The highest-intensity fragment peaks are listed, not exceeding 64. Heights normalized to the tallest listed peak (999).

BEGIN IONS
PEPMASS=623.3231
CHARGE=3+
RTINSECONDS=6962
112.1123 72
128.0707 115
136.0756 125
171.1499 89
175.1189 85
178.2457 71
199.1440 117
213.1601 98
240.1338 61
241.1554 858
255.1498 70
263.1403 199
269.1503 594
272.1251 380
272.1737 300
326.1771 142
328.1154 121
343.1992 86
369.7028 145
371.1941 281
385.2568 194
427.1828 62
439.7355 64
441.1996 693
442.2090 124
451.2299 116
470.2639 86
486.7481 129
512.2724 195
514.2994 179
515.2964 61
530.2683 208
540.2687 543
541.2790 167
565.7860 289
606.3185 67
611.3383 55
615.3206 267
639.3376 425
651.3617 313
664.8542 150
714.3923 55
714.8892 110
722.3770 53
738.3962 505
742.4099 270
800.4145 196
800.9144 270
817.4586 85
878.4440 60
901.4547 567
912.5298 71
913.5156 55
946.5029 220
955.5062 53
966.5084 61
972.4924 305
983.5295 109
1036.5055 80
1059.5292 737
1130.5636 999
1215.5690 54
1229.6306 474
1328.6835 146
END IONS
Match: [Delta:H(2)C(2)]-IEGDVVVASAYSHELPR
Posterior probability: 0.85
Alternative assignments: n/a
Error: -0.1 ppm
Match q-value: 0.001
Source protein: Large ribosomal subunit protein uL18 (rpl-5, P49405)
Location: 69-85
Order not shown by the fragments: I1-E2
Explained peaks: y1 = 175.12, y2 = 272.17, y3 = 385.26, y4 = 514.30, y5 = 651.36, y6++ = 369.70, y7 = 901.45, y7++ = 451.23, y8 = 972.49, y8++ = 486.75, y9 = 1059.53, y9++ = 530.27, y10++ = 565.79, y11 = 1229.63, y11++ = 615.32, y12 = 1328.68, y12++ = 664.85, y13++ = 714.39, y15++ = 800.41, b2 = 269.15, b3 = 326.18, b4 = 441.20, b5 = 540.27, b6 = 639.34, b7 = 738.40, b11 = 1130.56, y2-NH3 = 255.15, y11-H2O++ = 606.32, a1 = 112.11, a2 = 241.16, a5 = 512.27, a6 = 611.34, internal VV-CO = 171.15, internal VV = 199.14, internal GDV = 272.13, internal GDVV = 371.19, immonium Y = 136.08, y15++ M+1 = 800.91

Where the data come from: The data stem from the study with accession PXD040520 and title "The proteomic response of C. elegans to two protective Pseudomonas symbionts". Derived from Caenorhabditis elegans. Sample conditions: material: whole body; genotype: wild type; treatment: Escherichia coli OP50 (control); time: 12 h post L4 (young adult); medium: peptone-free medium plates. Peptides were generated by digestion with trypsin. Instrument used: Orbitrap Fusion Lumos. Fragmentation used: HCD.